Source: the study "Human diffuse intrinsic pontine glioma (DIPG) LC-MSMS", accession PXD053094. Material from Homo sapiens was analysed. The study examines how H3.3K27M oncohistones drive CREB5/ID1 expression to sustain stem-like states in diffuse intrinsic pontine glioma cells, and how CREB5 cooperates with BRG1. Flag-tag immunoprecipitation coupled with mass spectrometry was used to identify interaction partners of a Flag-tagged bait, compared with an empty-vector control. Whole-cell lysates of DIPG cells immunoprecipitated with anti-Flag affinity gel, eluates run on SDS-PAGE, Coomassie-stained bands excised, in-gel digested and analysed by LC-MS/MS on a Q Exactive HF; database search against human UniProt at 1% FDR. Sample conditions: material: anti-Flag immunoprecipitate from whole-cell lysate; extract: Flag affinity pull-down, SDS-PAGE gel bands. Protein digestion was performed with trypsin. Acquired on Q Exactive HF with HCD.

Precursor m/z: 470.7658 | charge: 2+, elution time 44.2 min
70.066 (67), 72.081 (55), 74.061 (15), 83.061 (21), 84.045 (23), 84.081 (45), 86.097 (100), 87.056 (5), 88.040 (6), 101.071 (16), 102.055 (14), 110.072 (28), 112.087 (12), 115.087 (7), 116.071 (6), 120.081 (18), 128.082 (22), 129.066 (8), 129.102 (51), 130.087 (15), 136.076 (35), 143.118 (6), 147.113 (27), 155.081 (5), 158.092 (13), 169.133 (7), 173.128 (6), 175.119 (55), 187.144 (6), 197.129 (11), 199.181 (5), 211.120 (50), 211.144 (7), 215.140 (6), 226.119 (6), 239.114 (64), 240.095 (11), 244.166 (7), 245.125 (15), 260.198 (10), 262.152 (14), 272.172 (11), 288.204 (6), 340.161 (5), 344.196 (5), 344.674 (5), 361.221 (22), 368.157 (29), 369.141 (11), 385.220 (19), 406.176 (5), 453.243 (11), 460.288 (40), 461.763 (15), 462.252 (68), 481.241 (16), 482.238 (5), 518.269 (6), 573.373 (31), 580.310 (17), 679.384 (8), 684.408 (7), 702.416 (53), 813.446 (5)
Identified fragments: y1 175.119 | y2 262.152 | y3 361.221 | y4 460.288 | y5 573.373 | y6 684.408 | b3 368.157 | b4 481.241 | b5 580.310 | b6 679.384 | y1-NH3 158.092 | y2-NH3 245.125 | y3-NH3 344.196 | b2-H2O 239.114 | b2-NH3 240.095 | a1 101.071 | a3 340.161 | a4 453.243 | precursor-H2O²⁺ 461.763 | precursor-NH3²⁺ 462.252 | immonium V 72.081 | immonium Q-NH3 84.045 | immonium L/I 86.097 | immonium R-NH3 112.087
Candidate: QQE(-18.01)IVVSR
Confidence: speculative